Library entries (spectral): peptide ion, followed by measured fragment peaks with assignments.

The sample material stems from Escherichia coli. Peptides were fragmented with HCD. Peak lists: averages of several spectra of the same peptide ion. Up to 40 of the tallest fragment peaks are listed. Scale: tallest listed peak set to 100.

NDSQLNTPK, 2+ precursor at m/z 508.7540
72.0812 81
74.0604 14 Imm-T
84.0448 23 Imm-Q-NH3
84.0811 74 Imm-K-NH3
86.0968 76 Imm-L/I
87.0557 43 a1
87.0793 11
88.0397 74 Imm-D
101.0712 24 Imm-Q
102.0552 18
110.0715 71
112.0872 14
115.0868 12
120.0810 26
129.1023 100 y1-H2O
130.0864 29 y1-NH3
136.0758 34
147.1128 52 y1
157.1336 14
158.0925 21
173.1287 14
175.1191 70
184.0718 25
185.0561 19
185.1286 12
202.0822 32 a2
213.0508 11 b2-NH3
230.0772 48 b2
244.1658 50 y2
253.0934 16
345.2139 15 y3
444.2235 25
459.2582 17 y4
572.3408 23 y5
700.4002 12 y6
766.3581 14
787.4336 29 y7
831.3975 22
912.4432 15
918.4248 23
Estimated probability: 99%